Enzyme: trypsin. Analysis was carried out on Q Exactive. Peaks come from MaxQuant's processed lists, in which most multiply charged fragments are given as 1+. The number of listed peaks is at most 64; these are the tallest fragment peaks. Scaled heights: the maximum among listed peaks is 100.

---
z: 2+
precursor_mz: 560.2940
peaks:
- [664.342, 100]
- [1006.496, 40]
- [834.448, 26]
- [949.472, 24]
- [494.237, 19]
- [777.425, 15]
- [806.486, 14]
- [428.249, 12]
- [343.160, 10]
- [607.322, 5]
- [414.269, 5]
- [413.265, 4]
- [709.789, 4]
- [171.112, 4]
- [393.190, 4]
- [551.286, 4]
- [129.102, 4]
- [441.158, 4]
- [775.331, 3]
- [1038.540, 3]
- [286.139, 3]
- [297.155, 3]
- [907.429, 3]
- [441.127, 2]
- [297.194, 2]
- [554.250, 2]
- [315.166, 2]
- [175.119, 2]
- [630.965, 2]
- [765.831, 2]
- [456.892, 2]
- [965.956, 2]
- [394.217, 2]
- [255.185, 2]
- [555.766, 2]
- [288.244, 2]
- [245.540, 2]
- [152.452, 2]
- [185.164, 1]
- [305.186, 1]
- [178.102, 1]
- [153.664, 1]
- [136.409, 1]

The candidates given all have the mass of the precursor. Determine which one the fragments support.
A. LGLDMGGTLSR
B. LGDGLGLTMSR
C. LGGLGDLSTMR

Candidate B: LGDGLGLTMSR.

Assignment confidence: high
Marked peaks: 175.119 = y1, 393.190 = y3, 494.237 = y4, 607.322 = y5, 664.342 = y6, 777.425 = y7, 834.448 = y8, 949.472 = y9, 1006.496 = y10, 171.112 = b2, 286.139 = b3, 343.160 = b4, 315.166 = a4, 551.286 = parent-H2O(2+)